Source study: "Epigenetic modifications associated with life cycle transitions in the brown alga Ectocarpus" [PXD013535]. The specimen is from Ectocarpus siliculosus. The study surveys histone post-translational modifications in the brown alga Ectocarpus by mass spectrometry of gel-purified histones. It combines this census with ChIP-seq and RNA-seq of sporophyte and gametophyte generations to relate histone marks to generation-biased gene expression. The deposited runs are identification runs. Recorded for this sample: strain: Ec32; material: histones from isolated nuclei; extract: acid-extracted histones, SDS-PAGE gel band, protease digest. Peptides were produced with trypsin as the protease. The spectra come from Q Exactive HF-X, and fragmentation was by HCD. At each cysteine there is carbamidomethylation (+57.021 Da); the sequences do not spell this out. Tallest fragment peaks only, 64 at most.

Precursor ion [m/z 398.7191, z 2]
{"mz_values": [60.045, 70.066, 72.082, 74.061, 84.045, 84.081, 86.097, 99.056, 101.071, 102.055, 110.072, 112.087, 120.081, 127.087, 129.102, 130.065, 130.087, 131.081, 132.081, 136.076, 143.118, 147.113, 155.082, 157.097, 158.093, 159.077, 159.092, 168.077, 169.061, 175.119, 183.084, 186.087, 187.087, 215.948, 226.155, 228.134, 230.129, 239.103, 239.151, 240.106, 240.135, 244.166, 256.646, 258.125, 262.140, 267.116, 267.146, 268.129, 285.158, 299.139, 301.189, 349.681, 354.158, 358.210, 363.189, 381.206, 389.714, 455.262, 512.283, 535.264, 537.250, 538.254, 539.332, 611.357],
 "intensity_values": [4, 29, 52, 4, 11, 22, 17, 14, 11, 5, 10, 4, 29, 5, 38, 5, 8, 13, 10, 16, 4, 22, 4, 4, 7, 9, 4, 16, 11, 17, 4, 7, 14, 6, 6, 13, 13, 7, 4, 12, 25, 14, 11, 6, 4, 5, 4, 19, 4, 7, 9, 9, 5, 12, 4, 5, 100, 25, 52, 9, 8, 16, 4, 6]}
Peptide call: QGVGPGGPK (secure)
Modifications: none; Theoretical neutral mass: 795.4239 Da; Error: -0.3 ppm; Cleavages seen: 7 of 8; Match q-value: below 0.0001; Protein match: Uncharacterized protein (Esi_0163_0073, D7FM50); Organism: Ectocarpus siliculosus; Observed mass: 795.424 Da
Ions assigned:
| m/z | ion |
|---|---|
| 389.714 | prec-H2O 2+ |
| 512.283 | y6 |
| 72.082 | imm. V |
| 129.102 | y1-H2O |
| 70.066 | imm. P |
| 455.262 | y5 |
| 147.113 | y1 |
| 84.081 | imm. K-NH3 |
| 268.129 | b3-NH3 |
| 168.077 | b2-H2O |
| 244.166 | y2 |
| 228.134 | y5 2+ |
| 358.210 | y4 |
| 256.646 | y6 2+ |
| 101.071 | a1 |
| 84.045 | imm. Q-NH3 |
| 169.061 | b2-NH3 |
| 301.189 | y3 |
| 535.264 | b7-H2O |
| 130.087 | y1-NH3 |
| 186.087 | b2 |
| 158.093 | a2 |
| 226.155 | y2-H2O |
| 611.357 | y7 |
| 127.087 | int GP-CO |
| 155.082 | int GP |
| 285.158 | b3 |
| 157.097 | int GV |
| 267.146 | b3-H2O |